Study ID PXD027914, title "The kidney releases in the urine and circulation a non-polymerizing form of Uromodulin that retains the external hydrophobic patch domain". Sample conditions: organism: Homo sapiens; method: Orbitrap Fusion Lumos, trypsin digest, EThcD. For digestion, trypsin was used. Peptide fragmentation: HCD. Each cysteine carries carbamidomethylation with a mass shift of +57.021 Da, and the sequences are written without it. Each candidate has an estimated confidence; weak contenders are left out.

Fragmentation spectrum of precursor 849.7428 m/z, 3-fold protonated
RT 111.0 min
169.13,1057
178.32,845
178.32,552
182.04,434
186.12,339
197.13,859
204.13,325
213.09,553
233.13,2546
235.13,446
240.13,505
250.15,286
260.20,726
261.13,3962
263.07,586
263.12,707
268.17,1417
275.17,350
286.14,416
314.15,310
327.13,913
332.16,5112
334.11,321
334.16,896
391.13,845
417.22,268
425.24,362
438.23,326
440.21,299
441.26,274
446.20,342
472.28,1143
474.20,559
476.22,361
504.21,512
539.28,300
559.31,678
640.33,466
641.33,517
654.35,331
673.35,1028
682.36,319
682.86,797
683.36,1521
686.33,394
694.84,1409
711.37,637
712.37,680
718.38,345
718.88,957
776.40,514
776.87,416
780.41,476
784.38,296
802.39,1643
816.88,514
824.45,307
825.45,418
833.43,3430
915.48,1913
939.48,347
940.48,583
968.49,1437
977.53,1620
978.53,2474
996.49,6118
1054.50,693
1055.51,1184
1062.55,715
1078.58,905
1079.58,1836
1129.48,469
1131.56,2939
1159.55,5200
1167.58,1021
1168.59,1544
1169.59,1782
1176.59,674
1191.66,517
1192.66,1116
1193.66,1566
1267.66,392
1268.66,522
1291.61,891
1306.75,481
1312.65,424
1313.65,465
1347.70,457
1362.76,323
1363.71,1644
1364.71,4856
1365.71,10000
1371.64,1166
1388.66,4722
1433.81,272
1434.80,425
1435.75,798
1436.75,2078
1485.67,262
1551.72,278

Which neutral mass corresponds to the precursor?
With 1.00728 as the proton mass, (m/z − 1.00728) × 3 = 2546.207 Da.

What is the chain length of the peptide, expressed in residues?
Its length is 22 residues.

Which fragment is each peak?
260.20 y(2) +LK | 472.28 y(4) +PD | 559.31 y(5) +S | 673.35 y(6) +N | 802.39 y(7) +E | 915.48 y(8) +L | 1062.55 y(9) +F | 1176.59 y(10) +N | 1291.61 y(11) +D | 1388.66 y(12) +P | 694.84 y(12)^2 | 1551.72 y(13) +Y | 441.26 b(4) | 776.40 b(7) +TSF | 833.43 b(8) +G | 417.22 b(8)^2 | 996.49 b(9) +Y | 1159.55 b(10) +Y | 1371.64 b(12) +PD | 686.33 b(12)^2 | 1485.67 b(13) +N | 816.88 b(14)^2 +F | 784.38 y(7)-H2O | 968.49 a(9) | 1131.56 a(10) | 327.13 internal PDN | 474.20 internal PDNF

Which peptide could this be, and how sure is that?
RQGVTSFGYYPDNFLENSPDLK
Posterior probability: 0.99
Competing matches: none

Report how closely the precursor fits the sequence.
A theoretical m/z of 849.7432 puts the error at -0.5 ppm.

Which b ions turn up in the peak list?
b4, b7, b8, b9, b10, b12, b13 and b14.

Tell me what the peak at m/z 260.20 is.
m/z 260.20 is y(2): the last 2 residues (LK), charge 1+.